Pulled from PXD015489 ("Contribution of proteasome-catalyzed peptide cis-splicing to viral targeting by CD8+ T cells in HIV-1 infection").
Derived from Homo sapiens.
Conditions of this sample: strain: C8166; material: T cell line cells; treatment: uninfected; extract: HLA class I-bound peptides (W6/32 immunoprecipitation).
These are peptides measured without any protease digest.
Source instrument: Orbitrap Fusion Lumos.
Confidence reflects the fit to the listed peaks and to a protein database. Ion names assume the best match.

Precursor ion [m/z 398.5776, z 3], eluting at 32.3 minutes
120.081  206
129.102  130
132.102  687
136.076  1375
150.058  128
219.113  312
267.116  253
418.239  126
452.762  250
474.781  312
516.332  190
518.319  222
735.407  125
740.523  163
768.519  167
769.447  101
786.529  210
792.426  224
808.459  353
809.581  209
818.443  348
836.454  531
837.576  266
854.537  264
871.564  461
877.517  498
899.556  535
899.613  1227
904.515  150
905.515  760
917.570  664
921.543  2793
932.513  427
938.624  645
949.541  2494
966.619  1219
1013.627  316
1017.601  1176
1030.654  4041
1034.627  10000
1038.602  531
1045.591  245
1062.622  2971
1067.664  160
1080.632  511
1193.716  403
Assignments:
1034.627 → a8+
1030.654 → y8+
1062.622 → b8+
921.543 → a7+
949.541 → b7+
136.076 → imm(Y)
899.613 → y7+
132.102 → y1+
836.454 → b6+
932.513 → b7-NH3+
1193.716 → p+
808.459 → a6+
818.443 → b6-H2O+
1013.627 → y8-NH3+
267.116 → a2+
1045.591 → b8-NH3+
735.407 → b5+
Candidate: YMKRRTLLL [99%]
Modified residues: none | Formula: C54H96N16O12S | Calculated mass: 1192.7114 Da | Precursor mass error: -0.4 ppm | Intensity explained: 73% | Bond coverage: 6 of 8 | Residues whose order the peaks leave open: K3-R5